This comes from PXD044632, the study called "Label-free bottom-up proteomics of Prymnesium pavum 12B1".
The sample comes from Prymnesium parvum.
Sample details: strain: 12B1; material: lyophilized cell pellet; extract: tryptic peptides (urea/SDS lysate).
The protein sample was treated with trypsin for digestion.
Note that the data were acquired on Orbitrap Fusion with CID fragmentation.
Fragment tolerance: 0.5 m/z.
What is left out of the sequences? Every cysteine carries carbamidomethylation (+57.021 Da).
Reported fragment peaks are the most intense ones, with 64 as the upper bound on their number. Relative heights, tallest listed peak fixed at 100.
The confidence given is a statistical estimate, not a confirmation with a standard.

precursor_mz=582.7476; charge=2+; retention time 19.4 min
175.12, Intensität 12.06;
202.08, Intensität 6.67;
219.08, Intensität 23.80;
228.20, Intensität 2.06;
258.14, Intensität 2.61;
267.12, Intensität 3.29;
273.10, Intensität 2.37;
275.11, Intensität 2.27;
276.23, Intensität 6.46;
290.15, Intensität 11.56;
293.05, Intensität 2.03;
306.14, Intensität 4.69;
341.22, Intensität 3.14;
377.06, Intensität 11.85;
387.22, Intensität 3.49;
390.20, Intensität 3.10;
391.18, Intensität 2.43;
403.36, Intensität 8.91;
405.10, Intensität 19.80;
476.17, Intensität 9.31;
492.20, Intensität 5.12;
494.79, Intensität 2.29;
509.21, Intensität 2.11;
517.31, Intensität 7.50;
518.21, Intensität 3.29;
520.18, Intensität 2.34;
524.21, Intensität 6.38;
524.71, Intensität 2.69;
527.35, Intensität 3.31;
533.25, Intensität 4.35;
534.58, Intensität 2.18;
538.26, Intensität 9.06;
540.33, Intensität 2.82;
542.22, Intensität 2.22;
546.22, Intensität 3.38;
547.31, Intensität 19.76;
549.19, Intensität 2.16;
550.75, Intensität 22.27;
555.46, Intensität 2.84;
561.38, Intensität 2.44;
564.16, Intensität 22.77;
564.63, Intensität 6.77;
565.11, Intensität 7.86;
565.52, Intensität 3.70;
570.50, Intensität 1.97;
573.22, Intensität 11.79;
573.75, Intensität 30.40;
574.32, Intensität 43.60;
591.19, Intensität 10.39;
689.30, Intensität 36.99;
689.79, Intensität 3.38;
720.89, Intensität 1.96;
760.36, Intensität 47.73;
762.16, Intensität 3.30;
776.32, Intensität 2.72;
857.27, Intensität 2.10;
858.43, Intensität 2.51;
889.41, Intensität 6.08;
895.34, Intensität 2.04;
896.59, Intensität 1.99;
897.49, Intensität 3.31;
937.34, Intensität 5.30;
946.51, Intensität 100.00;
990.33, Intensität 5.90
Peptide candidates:
1) AM(ox)GEADGNLDR (prob. 0.99)
Theoretical neutral mass: 1163.4877 Da; Precursor error: -6.1 ppm; Bonds covered: 10 of 10; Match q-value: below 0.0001; Protein match: 40S ribosomal protein S21 (AB1Y20_008396, A0AB34IQY2); Protein's organism: Prymnesium parvum; Observed mass: 1163.481 Da; Order not fixed by the main ion series: none
Interpreted peaks: 175.12 y1, 219.08 b2, 258.14 b3-18, 273.10 y2-17, 276.23 b3, 290.15 y2, 377.06 a4, 387.22 b4-18, 403.36 y3, 405.10 b4, 476.17 b5, 517.31 y4, 518.21 y4 iso1, 538.26 y10-18(2+), 547.31 y10(2+), 573.22 b6-18, 573.75 precursor-18(2+), 574.32 y5, 591.19 b6, 689.30 y6, 760.36 y7, 857.27 b9-18, 889.41 y8, 946.51 y9, 990.33 b10